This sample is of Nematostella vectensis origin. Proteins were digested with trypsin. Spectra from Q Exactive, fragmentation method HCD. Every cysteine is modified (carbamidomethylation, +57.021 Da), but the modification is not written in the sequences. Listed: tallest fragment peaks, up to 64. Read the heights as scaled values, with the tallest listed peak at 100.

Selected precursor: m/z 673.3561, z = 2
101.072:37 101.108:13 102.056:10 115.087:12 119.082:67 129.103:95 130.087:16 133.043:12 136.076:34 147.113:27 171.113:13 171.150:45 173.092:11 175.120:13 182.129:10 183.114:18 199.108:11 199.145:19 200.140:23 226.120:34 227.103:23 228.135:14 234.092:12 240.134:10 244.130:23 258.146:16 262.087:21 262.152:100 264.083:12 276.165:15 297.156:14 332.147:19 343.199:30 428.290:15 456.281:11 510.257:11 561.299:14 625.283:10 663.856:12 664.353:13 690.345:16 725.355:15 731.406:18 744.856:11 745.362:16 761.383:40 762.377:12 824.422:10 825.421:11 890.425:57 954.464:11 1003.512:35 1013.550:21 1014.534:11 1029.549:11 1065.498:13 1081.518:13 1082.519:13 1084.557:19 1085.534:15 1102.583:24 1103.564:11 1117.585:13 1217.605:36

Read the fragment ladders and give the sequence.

Precursor m/z = 673.3561, charge = 2+, neutral mass = 1344.698 Da.

y ladder (C-terminus first), start = water + proton (19.018):
y1 175.120: +156.102 = R
y2 262.152: +87.032 = S
y? 561.299: +299.147 = a mass that would fit L/I + W
y? 690.345: +129.046 = E
y? 761.383: +71.038 = A
y? 890.425: +129.042 = E
y? 1003.512: +113.087 = L/I
y? 1102.583: +99.071 = V
y? 1217.605: +115.022 = D
MH+ minus the last y ion: 128.10 = K

b series from the N-terminal end, starting value H+ (1.007):
b2 244.130: +243.123 = a mass that would fit D + K, or R + S
b3 343.199: +99.069 = V
b4 456.281: +113.082 = L/I
b? 1084.557: +628.276 = a stretch that the mass alone does not identify
Interval from the last b ion to the full peptide (MH+ less H2O): 243.14 = a mass that would fit D + K, or R + S

Result: KDVLEAE[299.147 Da]SR, incomplete where a mass is shown. Mass does not tell L from I, so L stands for either.

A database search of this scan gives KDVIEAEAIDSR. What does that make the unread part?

299.147 = AID (calculated 299.148)
The whole peptide comes to 1344.689 Da, against 1344.698 measured.

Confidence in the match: confident, 99%
Peak assignments: a1 at 101.108; immonium E at 102.056; y1 at 175.120; b2-H2O at 226.120; b2-NH3 at 227.103; b2 at 244.130; y2 at 262.152; b3 at 343.199; a4 at 428.290; b4 at 456.281; y5 at 561.299; parent-H2O++ at 664.353; y6 at 690.345; y7 at 761.383; y8 at 890.425; y9 at 1003.512; b10 at 1084.557; y10 at 1102.583; y11 at 1217.605